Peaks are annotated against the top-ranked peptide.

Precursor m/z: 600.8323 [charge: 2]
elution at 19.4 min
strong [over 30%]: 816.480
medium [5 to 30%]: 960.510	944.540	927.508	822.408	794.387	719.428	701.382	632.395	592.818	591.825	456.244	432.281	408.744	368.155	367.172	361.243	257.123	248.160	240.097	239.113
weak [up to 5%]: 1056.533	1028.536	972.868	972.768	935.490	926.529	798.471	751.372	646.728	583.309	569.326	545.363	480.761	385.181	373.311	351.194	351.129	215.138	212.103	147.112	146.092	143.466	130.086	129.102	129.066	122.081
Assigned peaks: 129.102 -> y1-H2O, 130.086 -> y1-NH3, 147.112 -> y1, 215.138 -> int(LT), 239.113 -> b2-H2O, 240.097 -> b2-NH3, 248.160 -> y2, 257.123 -> b2, 361.243 -> y3, 367.172 -> b3-H2O, 368.155 -> b3-NH3, 385.181 -> b3, 408.744 -> y8++, 432.281 -> y4, 456.244 -> int(PSSLA), 545.363 -> y5, 569.326 -> int(PSSLAL), 591.825 -> precursor-H2O++, 632.395 -> y6, 719.428 -> y7, 751.372 -> b7-H2O, 798.471 -> y8-H2O, 816.480 -> y8, 822.408 -> b8-H2O, 926.529 -> y9-H2O, 927.508 -> y9-NH3, 935.490 -> b9-H2O, 944.540 -> y9
Peptide call: QQQPSSLALTK [99%]
Mods: none
Monoisotopic mass: 1199.6510 Da
Precursor mass error: -0.8 ppm
Cleavages seen: 9 of 10
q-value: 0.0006
Source protein: Uncharacterized protein (SS50377_16951, V6LHV9)
Position in protein: 16-26
Observed mass: 1199.650 Da
Order not fixed by the main ion series: none

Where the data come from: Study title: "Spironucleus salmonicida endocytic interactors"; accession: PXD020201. The sample originates from Spironucleus salmonicida. Conditions of this sample: extract: native anti-HA co-immunoprecipitation eluate. Enzymatic digestion was performed using trypsin. Instrument for these spectra: Orbitrap Fusion Lumos.